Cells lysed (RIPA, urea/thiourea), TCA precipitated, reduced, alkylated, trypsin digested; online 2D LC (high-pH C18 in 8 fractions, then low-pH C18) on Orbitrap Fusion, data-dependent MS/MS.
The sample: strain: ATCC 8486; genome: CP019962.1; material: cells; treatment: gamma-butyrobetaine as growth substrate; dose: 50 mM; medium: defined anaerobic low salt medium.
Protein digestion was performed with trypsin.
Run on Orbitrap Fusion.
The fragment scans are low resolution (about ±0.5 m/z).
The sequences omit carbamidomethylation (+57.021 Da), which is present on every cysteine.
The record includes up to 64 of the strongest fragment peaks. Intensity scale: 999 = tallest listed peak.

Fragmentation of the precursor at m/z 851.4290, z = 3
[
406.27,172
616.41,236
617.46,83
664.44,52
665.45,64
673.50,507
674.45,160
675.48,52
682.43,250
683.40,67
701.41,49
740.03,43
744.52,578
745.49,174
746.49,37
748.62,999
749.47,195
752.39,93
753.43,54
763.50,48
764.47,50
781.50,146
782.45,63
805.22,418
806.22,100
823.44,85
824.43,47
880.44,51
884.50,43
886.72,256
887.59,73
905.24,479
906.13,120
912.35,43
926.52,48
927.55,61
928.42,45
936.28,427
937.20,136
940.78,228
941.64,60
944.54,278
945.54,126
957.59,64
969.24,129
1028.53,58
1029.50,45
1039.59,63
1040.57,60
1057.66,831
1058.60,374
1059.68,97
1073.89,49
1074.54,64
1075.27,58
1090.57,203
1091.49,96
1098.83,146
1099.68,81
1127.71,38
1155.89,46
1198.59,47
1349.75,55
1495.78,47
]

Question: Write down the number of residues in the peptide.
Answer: The peptide is 22 residues long.

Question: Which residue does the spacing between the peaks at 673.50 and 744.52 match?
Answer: Gap: 71.02 | Match: alanine (A) | Residue mass: 71.04

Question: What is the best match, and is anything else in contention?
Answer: ELNPEVVYIPDYYNVAGPIMQK, secure

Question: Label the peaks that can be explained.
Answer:
y_3 406.27
y_5 616.41
y_5 13C 617.46
b_6-H2O 664.44
b_6-NH3 665.45
y_6 673.50
y_6 13C 674.45
b_6 682.43
b_6 13C 683.40
y_7 744.52
y_7 13C 745.49
y_13^2 748.62
b_7-H2O 763.50
b_7-NH3 764.47
b_7 781.50
b_7 13C 782.45
y_14^2 805.22
y_15^2 886.72
b_15^2 905.24
b_8-H2O 926.52
y_16^2 936.28
b_16^2 940.78
b_8 944.54
b_8 13C 945.54
y_9 957.59
b_17^2 969.24
b_9-H2O 1039.59
b_9 1057.66
b_9 13C 1058.60
y_19^2 1098.83
y_20^2 1155.89
y_13 1495.78

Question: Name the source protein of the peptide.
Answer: ABC transporter substrate-binding protein (B2M23_08740, A0AAC9W369), residues 229 to 250; it is shared, with other genes numbering 1.

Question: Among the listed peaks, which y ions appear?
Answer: y3, y5, y6, y7, y9, y13, y14, y15, y16, y19 and y20.